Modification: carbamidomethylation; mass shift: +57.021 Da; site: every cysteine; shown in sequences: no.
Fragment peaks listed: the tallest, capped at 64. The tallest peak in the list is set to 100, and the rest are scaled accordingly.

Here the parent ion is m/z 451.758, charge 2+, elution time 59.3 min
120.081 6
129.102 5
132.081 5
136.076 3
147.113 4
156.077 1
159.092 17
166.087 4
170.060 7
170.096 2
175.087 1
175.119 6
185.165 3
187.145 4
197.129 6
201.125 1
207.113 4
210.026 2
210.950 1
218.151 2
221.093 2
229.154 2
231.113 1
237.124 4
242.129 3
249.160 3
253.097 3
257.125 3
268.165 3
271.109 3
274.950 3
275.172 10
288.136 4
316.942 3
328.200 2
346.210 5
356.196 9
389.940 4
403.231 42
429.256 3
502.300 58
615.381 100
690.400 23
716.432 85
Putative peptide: WTLVGAGAK [high]
Mods: none; Calculated mass: 901.5022 Da; Matched intensity: 73%; Bonds covered: 8 of 8; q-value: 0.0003; Protein: Sulfide:quinone oxidoreductase, mitochondrial (SQOR, Q9Y6N5); Organism: Homo sapiens; Precursor neutral mass: 901.501 Da; Cleavage: one end was not made by the enzyme; Order not shown by the fragments: none
Annotation: 129.102 y1-H2O; 147.113 y1; 159.092 imm(W); 201.125 y2-NH3; 218.151 y2; 257.125 internal-GAGA; 275.172 y3; 288.136 b2; 328.200 y4-H2O; 346.210 y4; 403.231 y5; 502.300 y6; 615.381 y7; 716.432 y8

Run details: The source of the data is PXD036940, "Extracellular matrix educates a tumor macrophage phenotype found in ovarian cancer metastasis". organism=Homo sapiens. Sample details: clinical group: ovarian cancer metastasis; extract: ECM enrichment, urea solubilization, trypsin digest. The proteins had been digested by trypsin. Mass spectrometer: Q Exactive.